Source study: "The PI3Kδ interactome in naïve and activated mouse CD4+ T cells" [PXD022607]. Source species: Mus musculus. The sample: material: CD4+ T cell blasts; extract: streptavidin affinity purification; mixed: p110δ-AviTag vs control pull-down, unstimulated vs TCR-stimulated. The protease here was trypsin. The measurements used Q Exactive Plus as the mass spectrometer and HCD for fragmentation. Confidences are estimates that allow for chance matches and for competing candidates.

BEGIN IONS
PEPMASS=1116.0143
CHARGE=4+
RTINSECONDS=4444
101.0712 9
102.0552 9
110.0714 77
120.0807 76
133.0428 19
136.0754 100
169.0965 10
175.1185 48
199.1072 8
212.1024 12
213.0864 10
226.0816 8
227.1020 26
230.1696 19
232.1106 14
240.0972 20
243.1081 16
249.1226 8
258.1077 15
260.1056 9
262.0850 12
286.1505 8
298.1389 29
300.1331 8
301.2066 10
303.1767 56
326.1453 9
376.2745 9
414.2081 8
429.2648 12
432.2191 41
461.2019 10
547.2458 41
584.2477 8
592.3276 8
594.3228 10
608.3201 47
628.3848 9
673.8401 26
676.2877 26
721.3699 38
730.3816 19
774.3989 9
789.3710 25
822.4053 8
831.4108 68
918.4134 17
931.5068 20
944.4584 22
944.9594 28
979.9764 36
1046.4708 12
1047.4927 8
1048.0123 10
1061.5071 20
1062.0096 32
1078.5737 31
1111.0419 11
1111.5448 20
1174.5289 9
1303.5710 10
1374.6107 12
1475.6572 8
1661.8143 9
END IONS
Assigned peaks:
101.0712  Imm-Q
102.0552  Imm-E
110.0714  Imm-H
120.0807  Imm-F
133.0428  Imm-C(cam)
136.0754  Imm-Y
175.1185  y1
199.1072  internal-EP-CO
227.1020  internal-EP
230.1696  tag ion
232.1106  internal-C[+57.0215]V-CO
240.0972  internal-EQ-H2O
243.1081  internal-NQ
249.1226  internal-FT
258.1077  internal-EQ
260.1056  internal-C[+57.0215]V
262.0850  internal-TC[+57.0215]
286.1505  y2-NH3
301.2066  b1
303.1767  y2
414.2081  y3-H2O
429.2648  b2
432.2191  y3
547.2458  y4
592.3276  b3
608.3201  b8²⁺
673.8401  b9²⁺
676.2877  y5
721.3699  b4
730.3816  b10²⁺
789.3710  y6
822.4053  b12-H2O²⁺
831.4108  b12²⁺
918.4134  y7
931.5068  b6
1046.4708  y8
1078.5737  b7
1174.5289  y9
1303.5710  y10
1374.6107  y11
1475.6572  y12
1661.8143  b12
Suggested sequence: [+229.1629]-AQYEPLFHMLSDP[+15.9949]EAYVFTC[+57.0215]VNQTAEQQELEDEQR (possible); or [+229.1629]-AQYEPLFHM[+15.9949]LSDPEAYVFTC[+57.0215]VNQTAEQQELEDEQR (possible)
The fragments leave the site open.
Precursor neutral mass: 4460.028 Da